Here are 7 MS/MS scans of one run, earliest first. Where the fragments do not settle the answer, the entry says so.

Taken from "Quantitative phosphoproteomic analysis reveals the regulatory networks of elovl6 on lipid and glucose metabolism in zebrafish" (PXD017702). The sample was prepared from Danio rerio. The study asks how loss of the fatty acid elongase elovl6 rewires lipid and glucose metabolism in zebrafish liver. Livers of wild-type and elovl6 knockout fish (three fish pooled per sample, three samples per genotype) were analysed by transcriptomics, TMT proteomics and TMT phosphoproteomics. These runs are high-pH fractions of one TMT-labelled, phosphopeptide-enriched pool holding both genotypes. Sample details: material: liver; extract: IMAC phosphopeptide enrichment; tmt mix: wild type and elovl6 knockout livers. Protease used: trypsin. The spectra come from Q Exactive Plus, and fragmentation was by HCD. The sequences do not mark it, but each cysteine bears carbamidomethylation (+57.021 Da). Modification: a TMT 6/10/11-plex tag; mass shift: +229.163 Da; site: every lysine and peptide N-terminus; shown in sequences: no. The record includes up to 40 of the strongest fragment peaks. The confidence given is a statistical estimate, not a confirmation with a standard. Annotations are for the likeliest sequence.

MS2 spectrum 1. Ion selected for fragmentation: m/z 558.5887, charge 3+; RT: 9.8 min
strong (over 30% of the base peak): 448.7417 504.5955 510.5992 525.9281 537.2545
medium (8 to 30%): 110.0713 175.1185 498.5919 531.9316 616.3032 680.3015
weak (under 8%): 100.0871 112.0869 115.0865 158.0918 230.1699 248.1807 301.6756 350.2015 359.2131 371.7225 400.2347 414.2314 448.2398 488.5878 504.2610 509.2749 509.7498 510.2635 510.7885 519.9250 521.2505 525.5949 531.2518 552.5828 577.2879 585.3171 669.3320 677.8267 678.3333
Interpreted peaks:
y1+: 175.1185
y6+: 680.3015
b1+: 359.2131
b3++: 301.6756
b4++: 350.2015
b5++: 414.2314
y1-NH3+: 158.0918
y6-CH4SO+: 616.3032
b3-NH3+: 585.3171
b6-H3PO4++: 448.7417
b7-H2O++: 537.2545
precursor-H3PO4+++: 525.9281
precursor-H2O+++: 552.5828
immonium R-NH3: 112.0869
tag ion: 230.1699
Suggested sequence: ESRPQS[Phospho]PSSSM[Oxidation]R - very high

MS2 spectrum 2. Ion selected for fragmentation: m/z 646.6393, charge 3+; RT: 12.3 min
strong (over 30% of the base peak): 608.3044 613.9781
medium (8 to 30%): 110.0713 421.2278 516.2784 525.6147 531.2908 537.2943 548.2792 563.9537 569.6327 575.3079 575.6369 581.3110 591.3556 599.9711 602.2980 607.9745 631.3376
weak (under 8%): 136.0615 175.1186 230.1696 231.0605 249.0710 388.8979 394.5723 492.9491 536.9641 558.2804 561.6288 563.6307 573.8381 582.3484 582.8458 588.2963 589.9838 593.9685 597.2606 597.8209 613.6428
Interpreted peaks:
y2+: 249.0710
b8++: 631.3376
y2-H2O+: 231.0605
b8-H3PO4++: 582.3484
precursor-H3PO4+++: 613.9781
tag ion: 230.1696
b8-H3PO4++ isotope: 582.8458
Suggested sequence: RIT[Phospho]RRPGDGQQDDD - low

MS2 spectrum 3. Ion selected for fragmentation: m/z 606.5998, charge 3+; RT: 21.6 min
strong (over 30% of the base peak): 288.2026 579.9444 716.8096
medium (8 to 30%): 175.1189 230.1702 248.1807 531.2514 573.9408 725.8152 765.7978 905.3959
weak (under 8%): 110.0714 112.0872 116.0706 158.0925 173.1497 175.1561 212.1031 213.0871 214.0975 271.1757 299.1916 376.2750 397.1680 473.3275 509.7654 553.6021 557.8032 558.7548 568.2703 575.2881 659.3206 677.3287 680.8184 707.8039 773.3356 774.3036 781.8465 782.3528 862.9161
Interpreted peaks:
y1+: 175.1189
y2+: 288.2026
y7+: 905.3959
y8++: 531.2514
b1+: 397.1680
b11++: 765.7978
y1-NH3+: 158.0925
y2-NH3+: 271.1757
b5-H3PO4+: 659.3206
b11-H3PO4++: 716.8096
precursor-H3PO4+++: 573.9408
int(PN): 212.1031
immonium R-NH3: 112.0872
tag ion: 230.1702
Suggested sequence: S[Phospho]TSGDRPNMCDLR - moderate; STS[Phospho]GDRPNMCDLR - very low

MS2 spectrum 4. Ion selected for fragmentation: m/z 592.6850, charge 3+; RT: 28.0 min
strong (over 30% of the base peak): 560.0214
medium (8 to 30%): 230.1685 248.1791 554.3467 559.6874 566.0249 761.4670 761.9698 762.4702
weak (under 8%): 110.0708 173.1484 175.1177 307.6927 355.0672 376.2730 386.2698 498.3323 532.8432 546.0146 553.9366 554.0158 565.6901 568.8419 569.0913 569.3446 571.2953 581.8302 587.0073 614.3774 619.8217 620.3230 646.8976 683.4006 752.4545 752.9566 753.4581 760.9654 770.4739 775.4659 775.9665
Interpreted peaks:
y1+: 376.2730
y4++: 498.3323
y5++: 581.8302
b1+: 386.2698
b3+: 614.3774
b3++: 307.6927
y5-H3PO4++: 532.8432
y7-H3PO4++: 646.8976
b4-H3PO4+: 683.4006
precursor-H3PO4+++: 560.0214
precursor-NH3+++: 587.0073
tag ion: 230.1685
Suggested sequence: RIDS[Phospho]YVKK - very high

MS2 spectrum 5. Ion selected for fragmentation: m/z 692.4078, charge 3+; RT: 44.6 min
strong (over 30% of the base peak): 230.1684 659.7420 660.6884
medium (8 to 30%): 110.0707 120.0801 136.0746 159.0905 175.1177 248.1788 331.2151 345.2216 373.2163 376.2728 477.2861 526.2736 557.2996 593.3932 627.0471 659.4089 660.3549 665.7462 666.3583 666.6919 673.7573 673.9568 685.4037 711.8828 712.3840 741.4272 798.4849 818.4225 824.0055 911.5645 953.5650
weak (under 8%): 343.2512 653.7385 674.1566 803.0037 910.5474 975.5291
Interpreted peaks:
y1+: 175.1177
y3+: 373.2163
y7++: 526.2736
b1+: 331.2151
b5+: 685.4037
b6+: 798.4849
b7+: 911.5645
y7-H3PO4+: 953.5650
y7-H3PO4++: 477.2861
y14-H3PO4++: 824.0055
b12-H3PO4++: 803.0037
precursor-H3PO4+++: 659.7420
tag ion: 230.1684
Suggested sequence: TPGISLIIPGKS[Phospho]PTR - very high

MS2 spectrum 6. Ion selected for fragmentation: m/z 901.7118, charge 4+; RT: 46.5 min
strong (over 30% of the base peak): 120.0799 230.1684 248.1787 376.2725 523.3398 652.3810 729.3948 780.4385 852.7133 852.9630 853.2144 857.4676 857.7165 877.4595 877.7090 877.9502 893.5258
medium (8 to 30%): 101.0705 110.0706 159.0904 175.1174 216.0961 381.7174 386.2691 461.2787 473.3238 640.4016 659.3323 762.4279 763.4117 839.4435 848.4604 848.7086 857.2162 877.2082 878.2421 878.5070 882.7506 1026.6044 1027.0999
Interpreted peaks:
y1+: 376.2725
y2+: 523.3398
y3+: 652.3810
y4+: 780.4385
y5+: 893.5258
y4-H2O+: 762.4279
y4-NH3+: 763.4117
y4-H2O++: 381.7174
b7-NH3++: 640.4016
precursor-H3PO4++++: 877.2082
immonium Q: 101.0705
immonium F: 120.0799
tag ion: 230.1684
precursor-H3PO4++++ isotope: 877.4595
precursor-H3PO4++++ 2nd isotope: 877.7090
Suggested sequence: KRPQRATS[Phospho]NVFAMFDQS[Phospho]QIQEFK - low; KRPQRAT[Phospho]S[Phospho]NVFAMFDQSQIQEFK - very low; KRPQRAT[Phospho]SNVFAMFDQS[Phospho]QIQEFK - very low

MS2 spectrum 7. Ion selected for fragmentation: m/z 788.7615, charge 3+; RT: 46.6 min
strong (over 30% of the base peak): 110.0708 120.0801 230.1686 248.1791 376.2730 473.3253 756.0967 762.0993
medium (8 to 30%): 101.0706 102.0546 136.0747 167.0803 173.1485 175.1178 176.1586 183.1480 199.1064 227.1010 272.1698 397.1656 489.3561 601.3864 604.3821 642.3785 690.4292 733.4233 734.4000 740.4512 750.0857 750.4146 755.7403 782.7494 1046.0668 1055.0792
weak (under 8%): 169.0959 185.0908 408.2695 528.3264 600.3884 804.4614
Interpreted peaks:
y1+: 376.2730
y2+: 489.3561
y4+: 690.4292
b1+: 397.1656
precursor-H3PO4+++: 756.0967
precursor-H2O+++: 782.7494
immonium E: 102.0546
immonium F: 120.0801
tag ion: 230.1686
Suggested sequence: S[Phospho]FEEKVESTVSNIK - low; SFEEKVES[Phospho]TVSNIK - very low; SFEEKVEST[Phospho]VSNIK - very low